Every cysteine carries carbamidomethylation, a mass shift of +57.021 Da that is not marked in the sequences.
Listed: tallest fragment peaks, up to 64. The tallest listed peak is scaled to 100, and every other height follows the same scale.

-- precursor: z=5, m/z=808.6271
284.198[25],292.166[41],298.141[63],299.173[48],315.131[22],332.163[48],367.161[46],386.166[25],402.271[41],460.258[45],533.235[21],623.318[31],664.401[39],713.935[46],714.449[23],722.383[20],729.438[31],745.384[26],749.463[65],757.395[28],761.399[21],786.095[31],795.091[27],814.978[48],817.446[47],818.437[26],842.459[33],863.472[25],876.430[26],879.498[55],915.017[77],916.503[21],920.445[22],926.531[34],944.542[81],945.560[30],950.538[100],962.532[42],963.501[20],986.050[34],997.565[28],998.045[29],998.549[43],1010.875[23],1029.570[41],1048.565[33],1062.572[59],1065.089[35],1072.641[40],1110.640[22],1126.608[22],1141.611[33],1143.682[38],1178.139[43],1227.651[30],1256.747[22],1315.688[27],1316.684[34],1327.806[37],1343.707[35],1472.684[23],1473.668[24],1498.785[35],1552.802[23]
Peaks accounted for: y4 (402.271), y9 (944.542), y10 +K (1072.641), y11 +A (1143.682), y12 +L (1256.747), y13 +A (1327.806), y13²⁺ (664.401), y14²⁺ +V (713.935), y15²⁺ +A (749.463), y16²⁺ +M (814.978), y17²⁺ +E (879.498), y18²⁺ +A (915.017), y19²⁺ +A (950.538), y20²⁺ +A (986.050), y21²⁺ +S (1029.570), y22²⁺ +A (1065.089), y24²⁺ +PE (1178.139), y27²⁺ +PYA (1343.707), b3 +IVA (284.198), b7 (745.384), b8 +M (876.430), y9-H2O (926.531), internal-YK (292.166), internal-APE (298.141), internal-GEQ (315.131), internal-PYA (332.163), internal-AGEQ (386.166), internal-KPYA (460.258)
Top candidate: IVAGEQFMSVYKPYAPEASAAAEMAVALAKGEKLDAIAK
Conf.: 99%
Competing matches: none close
Molecular formula: C182H292N44O55S2
Monoisotopic mass: 4038.0846 Da
Mass error: +3.6 ppm
Intensity explained: 53%
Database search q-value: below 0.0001
Neutral mass: 4038.099 Da
Stretches of unproven order: I1-A3, G4-F7, S9-K12, P13-A15, P16-E17, G31-D35, A36-K39

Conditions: The sample originates from Streptomyces peucetius subsp. caesius. Digest: trypsin. Instrument and fragmentation method: Q Exactive HF, HCD.